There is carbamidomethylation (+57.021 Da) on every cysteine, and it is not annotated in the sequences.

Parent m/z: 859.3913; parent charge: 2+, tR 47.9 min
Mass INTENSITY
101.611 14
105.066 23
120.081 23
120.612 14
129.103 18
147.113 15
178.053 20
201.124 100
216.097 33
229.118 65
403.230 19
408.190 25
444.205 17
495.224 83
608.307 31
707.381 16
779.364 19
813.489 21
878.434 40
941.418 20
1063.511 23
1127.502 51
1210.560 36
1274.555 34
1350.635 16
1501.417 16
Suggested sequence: DLSQFGESM(ox)VISCTK
Estimated confidence: 99%
Mods: oxidation on M9; Molecular formula: C71H116N18O27S2; Error: -1.1 ppm; Explained intensity: 67%; Cleavages seen: 8 of 14; Stretches of unproven order: D1-L2, S3-Q4, G6-M9, C13-T14
Marked peaks: {"F immonium": 120.081, "y1-H2O+": 129.103, "y1+": 147.113, "a2+": 201.124, "internal SQ": 216.097, "b2+": 229.118, "y3+": 408.190, "b4+": 444.205, "y4+": 495.224, "y5+": 608.307, "y6+": 707.381, "y10-CH4SO+": 1063.511, "y10+": 1127.502, "y11+": 1274.555}

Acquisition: Protease for the digest: trypsin. Which instrument and fragmentation? Q Exactive and HCD.